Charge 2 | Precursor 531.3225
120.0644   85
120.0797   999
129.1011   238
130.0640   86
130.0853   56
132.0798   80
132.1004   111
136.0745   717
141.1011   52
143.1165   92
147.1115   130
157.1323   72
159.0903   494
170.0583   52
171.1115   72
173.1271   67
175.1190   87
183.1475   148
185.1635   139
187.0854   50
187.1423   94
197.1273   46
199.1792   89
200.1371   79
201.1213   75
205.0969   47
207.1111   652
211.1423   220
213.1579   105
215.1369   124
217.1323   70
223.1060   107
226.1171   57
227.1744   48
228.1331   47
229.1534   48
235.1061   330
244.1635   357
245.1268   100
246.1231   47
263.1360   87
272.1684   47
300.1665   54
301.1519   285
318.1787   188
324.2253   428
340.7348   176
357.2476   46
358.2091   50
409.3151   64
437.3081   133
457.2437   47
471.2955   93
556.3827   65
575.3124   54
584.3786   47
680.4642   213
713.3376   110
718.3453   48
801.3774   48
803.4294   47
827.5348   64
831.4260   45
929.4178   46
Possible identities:
  AYFPLLIPK (98%)
Calculated monoisotopic mass: 1060.6321 Da
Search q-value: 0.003
Measured neutral mass: 1060.630 Da
Termini: one end was not made by the enzyme
Order not fixed by the main ion series: A1-Y2, P4-L6
Fragment annotation:
- 120.0797: F immonium
- 136.0745: Y immonium
- 207.1111: a_2+
- 324.2253: int(PLL)
- 244.1635: y_2+
- 235.1061: b_2+
- 129.1011: y_1-H2O+
- 211.1423: int(PL)
- 680.4642: y_6+
- 340.7348: y_6++
- 183.1475: int(PL-CO)
- 437.3081: int(PLLI)
- 147.1115: y_1+
- 245.1268: int(FP)
- 471.2955: int(FPLL)
- 199.1792: int(LL-CO)
- 217.1323: int(FP-CO)
- 827.5348: y_7+
- 130.0853: y_1-NH3+
- 358.2091: int(FPL)
- 227.1744: int(LL)
- 357.2476: y_3+

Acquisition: Experimental condition: organism: human gut metagenome; material: feces (ex vivo cultured gut microbiota). Digestion of the proteins employed trypsin. Peptides were fragmented with HCD and the spectra were recorded on Orbitrap Exploris 480.